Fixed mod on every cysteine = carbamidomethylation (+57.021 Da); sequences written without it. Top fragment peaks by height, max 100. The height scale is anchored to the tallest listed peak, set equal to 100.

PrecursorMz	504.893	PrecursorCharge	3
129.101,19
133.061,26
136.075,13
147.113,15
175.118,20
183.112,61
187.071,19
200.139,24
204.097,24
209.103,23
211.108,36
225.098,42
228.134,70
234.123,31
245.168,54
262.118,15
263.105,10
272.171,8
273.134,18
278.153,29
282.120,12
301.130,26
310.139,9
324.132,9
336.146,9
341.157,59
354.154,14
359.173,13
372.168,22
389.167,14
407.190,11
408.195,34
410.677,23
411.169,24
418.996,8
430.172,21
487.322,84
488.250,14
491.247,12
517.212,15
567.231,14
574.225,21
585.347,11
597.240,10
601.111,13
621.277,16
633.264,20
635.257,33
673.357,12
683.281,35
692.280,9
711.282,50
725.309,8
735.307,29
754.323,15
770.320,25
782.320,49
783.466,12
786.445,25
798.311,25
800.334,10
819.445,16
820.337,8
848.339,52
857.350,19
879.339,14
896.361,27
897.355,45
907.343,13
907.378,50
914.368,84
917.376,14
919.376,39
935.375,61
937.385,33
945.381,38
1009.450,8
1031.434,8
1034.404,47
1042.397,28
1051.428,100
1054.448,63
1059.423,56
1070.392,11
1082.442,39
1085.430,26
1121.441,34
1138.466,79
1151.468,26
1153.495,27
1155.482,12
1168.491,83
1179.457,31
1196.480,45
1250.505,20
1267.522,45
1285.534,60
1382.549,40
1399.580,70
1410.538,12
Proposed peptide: LNFSHGSHEYHAN
Match confidence: confident
Molecular formula: C66H89N21O21
Explained intensity: 37%
Cleavages seen: 12 of 12
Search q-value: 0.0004
Protein: Pyruvate kinase (g.25095, A0A1B6G1K6)
Location: 124-136
Termini: one end was not made by the enzyme
What each peak is: y(9) = 1051.43; y(8) = 914.37; y(10) = 1138.47; b(2) = 228.13; y(12) = 1399.58; y(11) = 1285.53; y(3) = 341.16; y(9)-NH3 = 1034.40; y(8)-NH3 = 897.36; y(11)-H2O = 1267.52; y(12)-NH3 = 1382.55; b(2)-NH3 = 211.11; y(10)-NH3 = 1121.44; y(8)-H2O = 896.36; y(1) = 133.06; y(6) = 770.32; a(2) = 200.14; y(2) = 204.10; int FSH = 372.17; int HEY = 430.17; y(5) = 633.26; y(2)-NH3 = 187.07; y(7) = 857.35; y(9)-H2O++ = 517.21; int HEYH = 567.23; int FSH-H2O = 354.15; immonium Y = 136.08; int SHG = 282.12; b(10)-NH3 = 1155.48; y(3)-NH3 = 324.13; b(9) = 1009.45

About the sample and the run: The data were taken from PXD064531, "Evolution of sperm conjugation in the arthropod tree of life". Conditions of this sample: organism: Cuerna striata; material: spermatostyles (pooled from several males); extract: SDS-PAGE gel slice, in-gel tryptic digest; fraction: gel slice 2. The proteins had been digested by trypsin. Data were collected on Orbitrap Fusion Lumos.